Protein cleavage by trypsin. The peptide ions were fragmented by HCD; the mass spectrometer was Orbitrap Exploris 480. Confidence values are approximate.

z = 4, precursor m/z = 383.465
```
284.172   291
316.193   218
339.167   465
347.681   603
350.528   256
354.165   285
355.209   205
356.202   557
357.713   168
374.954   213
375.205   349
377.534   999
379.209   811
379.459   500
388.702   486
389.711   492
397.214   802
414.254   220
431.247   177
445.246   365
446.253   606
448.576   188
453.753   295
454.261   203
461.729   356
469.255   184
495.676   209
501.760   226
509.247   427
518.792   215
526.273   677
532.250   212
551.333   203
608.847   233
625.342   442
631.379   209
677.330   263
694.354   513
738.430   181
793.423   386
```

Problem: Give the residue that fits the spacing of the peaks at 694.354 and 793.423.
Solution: The gap is 99.069, which matches valine (V), residue mass 99.068.

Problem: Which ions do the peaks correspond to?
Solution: 284.172 = y2; 355.209 = y3; 469.255 = y4; 526.273 = y5; 625.342 = y6; 738.430 = y7; 608.847 = y11^2; 694.354 = b6; 347.681 = b6^2; 793.423 = b7; 397.214 = b7^2; 453.753 = b8^2; 509.247 = y5-NH3; 677.330 = b6-NH3; 339.167 = b6-NH3^2; 388.702 = b7-NH3^2; 445.246 = b8-NH3^2; 379.209 = parent-NH3^4; 379.459 = parent-NH3^4 13C

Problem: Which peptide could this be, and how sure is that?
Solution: KGEIEHVIVGNAHK
Probability: 99%

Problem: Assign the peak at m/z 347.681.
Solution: That's b6^2 at m/z 347.681, in other words the first 6 residues (KGEIEH), charge 2+.

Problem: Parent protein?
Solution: GTPase HflX (hflX, Q1DCL0), residues 59 to 72.